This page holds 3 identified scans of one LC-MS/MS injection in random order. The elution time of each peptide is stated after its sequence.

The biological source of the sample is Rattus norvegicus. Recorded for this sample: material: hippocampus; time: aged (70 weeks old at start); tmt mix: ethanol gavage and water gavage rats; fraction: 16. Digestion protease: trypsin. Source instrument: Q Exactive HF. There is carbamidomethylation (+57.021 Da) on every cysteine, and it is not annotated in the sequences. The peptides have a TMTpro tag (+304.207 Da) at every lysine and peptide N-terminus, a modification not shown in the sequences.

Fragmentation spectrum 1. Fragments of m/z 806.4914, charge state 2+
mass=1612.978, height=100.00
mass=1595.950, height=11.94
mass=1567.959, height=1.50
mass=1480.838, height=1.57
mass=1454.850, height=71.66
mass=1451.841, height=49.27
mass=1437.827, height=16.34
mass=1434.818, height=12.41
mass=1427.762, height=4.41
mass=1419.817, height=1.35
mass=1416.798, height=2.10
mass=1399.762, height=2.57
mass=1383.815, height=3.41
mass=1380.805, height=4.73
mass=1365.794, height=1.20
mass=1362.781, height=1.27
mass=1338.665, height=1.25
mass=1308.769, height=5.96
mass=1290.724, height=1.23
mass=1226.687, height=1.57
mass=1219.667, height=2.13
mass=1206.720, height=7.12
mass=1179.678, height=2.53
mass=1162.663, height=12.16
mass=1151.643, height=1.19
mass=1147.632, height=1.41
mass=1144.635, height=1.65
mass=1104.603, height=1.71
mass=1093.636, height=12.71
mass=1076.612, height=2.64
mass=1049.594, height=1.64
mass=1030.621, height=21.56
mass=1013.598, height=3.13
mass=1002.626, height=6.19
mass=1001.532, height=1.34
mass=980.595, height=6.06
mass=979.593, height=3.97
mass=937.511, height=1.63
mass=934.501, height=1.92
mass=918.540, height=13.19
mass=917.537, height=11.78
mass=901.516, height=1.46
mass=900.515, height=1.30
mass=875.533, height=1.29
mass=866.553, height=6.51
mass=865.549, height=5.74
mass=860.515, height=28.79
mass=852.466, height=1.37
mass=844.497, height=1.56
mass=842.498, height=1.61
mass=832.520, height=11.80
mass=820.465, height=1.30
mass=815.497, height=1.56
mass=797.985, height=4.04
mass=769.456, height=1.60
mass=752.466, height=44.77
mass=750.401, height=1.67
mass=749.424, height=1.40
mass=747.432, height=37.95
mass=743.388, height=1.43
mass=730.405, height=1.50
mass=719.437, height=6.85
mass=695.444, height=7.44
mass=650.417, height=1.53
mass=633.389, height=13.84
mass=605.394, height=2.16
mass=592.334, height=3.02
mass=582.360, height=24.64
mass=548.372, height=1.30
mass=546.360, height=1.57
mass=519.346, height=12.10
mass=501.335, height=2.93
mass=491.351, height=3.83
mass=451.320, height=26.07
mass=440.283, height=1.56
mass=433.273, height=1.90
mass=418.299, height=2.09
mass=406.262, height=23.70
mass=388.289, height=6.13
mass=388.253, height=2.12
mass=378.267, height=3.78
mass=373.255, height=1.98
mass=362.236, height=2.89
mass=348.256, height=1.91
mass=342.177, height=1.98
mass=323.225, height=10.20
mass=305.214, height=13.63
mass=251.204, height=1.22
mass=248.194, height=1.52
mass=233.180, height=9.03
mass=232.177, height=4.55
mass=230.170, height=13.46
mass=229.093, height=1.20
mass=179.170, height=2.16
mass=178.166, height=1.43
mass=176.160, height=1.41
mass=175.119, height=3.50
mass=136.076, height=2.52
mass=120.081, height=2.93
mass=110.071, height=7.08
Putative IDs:
  TINNIGIMK | 99%
Ion assignments:
305.21	whole tag
342.18	int. INN
378.27	a_1
406.26	b_1
451.32	y_1
491.35	a_2
501.34	b_2-H2O
519.35	b_2
582.36	y_2
605.39	a_3
633.39	b_3
695.44	y_3
719.44	a_4
730.41	b_4-NH3
747.43	b_4
752.47	y_4
797.99	precursor-NH3^2+
832.52	a_5
842.50	b_5-H2O
860.52	b_5
865.55	y_5
900.52	b_6-NH3
901.52	b_6-NH3 isotope
917.54	b_6
918.54	b_6 isotope
979.59	y_6
1002.63	a_7
1013.60	b_7-NH3
1030.62	b_7
1076.61	y_7-NH3
1093.64	y_7
1144.64	b_8-NH3
1206.72	y_8
Recorded at 66.8 min

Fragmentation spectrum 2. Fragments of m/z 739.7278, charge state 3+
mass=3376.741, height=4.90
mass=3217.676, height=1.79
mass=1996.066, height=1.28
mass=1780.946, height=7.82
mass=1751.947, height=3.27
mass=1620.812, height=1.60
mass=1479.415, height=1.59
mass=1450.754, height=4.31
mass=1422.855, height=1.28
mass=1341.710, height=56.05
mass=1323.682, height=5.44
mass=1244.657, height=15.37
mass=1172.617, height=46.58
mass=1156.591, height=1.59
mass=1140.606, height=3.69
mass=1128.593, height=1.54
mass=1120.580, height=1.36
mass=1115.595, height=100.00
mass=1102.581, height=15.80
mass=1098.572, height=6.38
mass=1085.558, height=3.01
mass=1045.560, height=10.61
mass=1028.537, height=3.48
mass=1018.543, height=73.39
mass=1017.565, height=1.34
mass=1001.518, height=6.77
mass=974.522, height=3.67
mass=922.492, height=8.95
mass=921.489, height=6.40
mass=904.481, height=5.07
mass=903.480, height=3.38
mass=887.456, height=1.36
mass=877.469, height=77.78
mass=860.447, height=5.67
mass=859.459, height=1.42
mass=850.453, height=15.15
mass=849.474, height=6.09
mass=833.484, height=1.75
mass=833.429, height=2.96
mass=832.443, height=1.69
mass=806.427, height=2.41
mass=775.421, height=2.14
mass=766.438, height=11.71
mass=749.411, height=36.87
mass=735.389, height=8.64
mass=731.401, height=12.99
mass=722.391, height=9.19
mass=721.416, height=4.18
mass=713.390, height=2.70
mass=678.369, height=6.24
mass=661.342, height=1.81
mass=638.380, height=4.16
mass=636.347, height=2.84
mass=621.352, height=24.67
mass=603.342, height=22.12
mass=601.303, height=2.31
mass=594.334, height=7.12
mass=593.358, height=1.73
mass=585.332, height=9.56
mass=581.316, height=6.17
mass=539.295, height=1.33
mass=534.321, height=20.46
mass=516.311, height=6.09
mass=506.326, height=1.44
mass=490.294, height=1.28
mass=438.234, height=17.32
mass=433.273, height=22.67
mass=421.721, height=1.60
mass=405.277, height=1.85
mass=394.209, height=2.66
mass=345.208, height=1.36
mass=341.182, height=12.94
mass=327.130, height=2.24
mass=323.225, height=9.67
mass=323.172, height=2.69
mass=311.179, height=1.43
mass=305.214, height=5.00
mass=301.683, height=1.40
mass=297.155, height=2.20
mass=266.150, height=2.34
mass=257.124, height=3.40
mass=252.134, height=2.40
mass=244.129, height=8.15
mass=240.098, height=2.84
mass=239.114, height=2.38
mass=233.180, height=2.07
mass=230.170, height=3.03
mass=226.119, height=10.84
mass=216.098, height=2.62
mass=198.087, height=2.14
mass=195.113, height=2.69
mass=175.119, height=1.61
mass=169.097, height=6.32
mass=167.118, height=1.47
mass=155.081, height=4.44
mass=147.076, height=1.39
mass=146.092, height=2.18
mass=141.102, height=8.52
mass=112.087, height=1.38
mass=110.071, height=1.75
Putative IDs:
  QTSQQPAGPPAQQRPPPQ | 99%
Ion assignments:
112.09	immonium R-NH3
141.10	int. PA-CO
147.08	y_1
155.08	int. GP
167.12	int. PP-CO
169.10	int. PA
195.11	int. PP
198.09	int. SQ-H2O
216.10	int. SQ
226.12	y_2-H2O
244.13	y_2
252.13	int. GPP
257.12	int. QQ
266.15	int. PPA
297.16	int. QPA
305.21	whole tag
323.17	y_3-H2O
341.18	y_3
394.21	int. PPAQ
405.28	a_1
433.27	b_1
438.23	y_4
506.33	a_2
516.31	b_2-H2O
534.32	b_2
581.32	int. PAQQR
593.36	a_3
594.33	y_5
603.34	b_3-H2O
621.35	b_3
678.37	int. PPAQQR
721.42	a_4
722.39	y_6
731.40	b_4-H2O
749.41	b_4
833.43	y_7-NH3
849.47	a_5
850.45	y_7
859.46	b_5-H2O
860.45	b_5-NH3
877.47	b_5
921.49	y_8
974.52	b_6
1001.52	y_9-NH3
1017.57	a_7
1018.54	y_9
1028.54	b_7-NH3
1045.56	b_7
1085.56	b_8-NH3
1098.57	y_10-NH3
1102.58	b_8
1115.60	y_10
1172.62	y_11
1323.68	y_13-NH3
Recorded at 27.8 min

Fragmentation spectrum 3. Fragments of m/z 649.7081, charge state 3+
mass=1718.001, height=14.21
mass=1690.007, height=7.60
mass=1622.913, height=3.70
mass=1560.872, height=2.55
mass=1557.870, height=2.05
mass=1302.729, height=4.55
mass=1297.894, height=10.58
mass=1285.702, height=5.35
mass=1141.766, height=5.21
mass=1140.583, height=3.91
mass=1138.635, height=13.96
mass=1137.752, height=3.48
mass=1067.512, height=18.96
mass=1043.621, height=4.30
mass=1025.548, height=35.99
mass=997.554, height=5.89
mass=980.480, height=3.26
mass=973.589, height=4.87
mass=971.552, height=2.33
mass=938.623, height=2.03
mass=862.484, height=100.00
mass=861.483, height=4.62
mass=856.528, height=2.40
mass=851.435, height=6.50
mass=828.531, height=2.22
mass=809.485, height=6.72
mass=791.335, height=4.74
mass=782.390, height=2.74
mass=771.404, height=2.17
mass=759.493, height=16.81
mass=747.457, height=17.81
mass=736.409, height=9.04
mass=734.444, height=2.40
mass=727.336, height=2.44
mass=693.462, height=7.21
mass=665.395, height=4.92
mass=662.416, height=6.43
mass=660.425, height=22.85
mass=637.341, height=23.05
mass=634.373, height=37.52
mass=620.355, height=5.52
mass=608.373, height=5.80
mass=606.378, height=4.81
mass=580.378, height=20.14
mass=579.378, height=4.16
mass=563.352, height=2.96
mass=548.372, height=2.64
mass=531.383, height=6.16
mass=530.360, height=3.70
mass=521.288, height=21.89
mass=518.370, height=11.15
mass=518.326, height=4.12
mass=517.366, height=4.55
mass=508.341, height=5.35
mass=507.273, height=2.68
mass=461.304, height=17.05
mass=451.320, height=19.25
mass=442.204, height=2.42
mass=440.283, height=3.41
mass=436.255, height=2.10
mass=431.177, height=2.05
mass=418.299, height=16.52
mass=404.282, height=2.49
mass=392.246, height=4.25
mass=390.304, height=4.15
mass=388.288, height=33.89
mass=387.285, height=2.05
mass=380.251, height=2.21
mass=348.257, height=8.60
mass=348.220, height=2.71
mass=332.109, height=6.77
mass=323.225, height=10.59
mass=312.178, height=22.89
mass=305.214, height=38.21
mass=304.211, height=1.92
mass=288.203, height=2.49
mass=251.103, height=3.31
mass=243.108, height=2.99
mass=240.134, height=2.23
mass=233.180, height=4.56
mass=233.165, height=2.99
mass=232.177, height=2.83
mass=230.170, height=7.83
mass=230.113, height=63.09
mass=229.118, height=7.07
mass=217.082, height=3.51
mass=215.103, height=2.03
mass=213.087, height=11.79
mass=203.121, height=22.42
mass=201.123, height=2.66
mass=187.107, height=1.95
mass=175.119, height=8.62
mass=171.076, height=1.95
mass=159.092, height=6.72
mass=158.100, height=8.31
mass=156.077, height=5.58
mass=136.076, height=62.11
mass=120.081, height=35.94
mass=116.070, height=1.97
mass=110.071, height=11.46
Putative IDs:
  SEILDYLFKPN | 99%
Ion assignments:
120.08	immonium F
136.08	immonium Y
201.12	int. LD-CO
213.09	y_2-NH3
229.12	int. LD
230.11	y_2
305.21	whole tag
392.25	b_1
521.29	b_2
530.36	int. KP
580.38	int. FK
606.38	a_3
634.37	b_3
662.42	y_3
693.46	int. LFK
747.46	b_4
809.49	y_4
856.53	int. YLFK
862.48	b_5
997.55	a_6
1025.55	b_6
1138.64	b_7
1285.70	b_8
1690.01	a_9
1718.00	b_9
Recorded at 96.0 min